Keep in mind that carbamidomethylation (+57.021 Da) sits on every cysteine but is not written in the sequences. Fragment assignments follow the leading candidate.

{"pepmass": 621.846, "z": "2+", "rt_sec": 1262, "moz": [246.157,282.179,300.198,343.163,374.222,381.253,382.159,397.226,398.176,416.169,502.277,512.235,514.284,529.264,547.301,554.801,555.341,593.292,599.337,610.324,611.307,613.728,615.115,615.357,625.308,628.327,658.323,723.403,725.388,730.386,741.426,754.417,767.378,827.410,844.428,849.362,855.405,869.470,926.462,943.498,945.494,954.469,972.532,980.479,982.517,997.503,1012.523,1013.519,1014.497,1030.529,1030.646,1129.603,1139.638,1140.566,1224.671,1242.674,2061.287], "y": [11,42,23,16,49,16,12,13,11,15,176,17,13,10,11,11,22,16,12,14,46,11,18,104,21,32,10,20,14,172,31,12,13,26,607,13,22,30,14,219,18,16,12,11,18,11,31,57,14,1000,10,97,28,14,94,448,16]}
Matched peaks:
ion	m/z
y2	246.16
b3-H2O	282.18
NDI internal	343.16
y4	374.22
b4-H2O	381.25
y5	502.28
b6-H2O	610.32
b6-NH3	611.31
y6	615.36
b6	628.33
b7-H2O	723.40
y7	730.39
b7	741.43
y8-NH3	827.41
y8	844.43
b8	869.47
y9-NH3	926.46
y9	943.50
y10-H2O	1012.52
y10-NH3	1013.52
y10	1030.53
y11	1129.60
First choice: LVSVNDIQGAAR
Posterior probability: 99%
Close rivals: none in contention
Modifications: none
Theoretical neutral mass: 1241.6728 Da
Matched intensity: 73%
Bond coverage: 9 of 11
Order not fixed by the main ion series: G9-A10, A11-R12

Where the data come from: Taxonomy: Phytophthora nicotianae. Recorded for this sample: material: zoospore cell body membrane fraction; time: zoospore stage; medium: V8 liquid medium, then 2% water agar for 7 days, zoospores released in water; extract: membrane-enriched (Mem-PER), SDS-PAGE gel band in-gel tryptic digest. Proteins were proteolysed with trypsin. Tandem mass spectra were obtained on timsTOF Pro.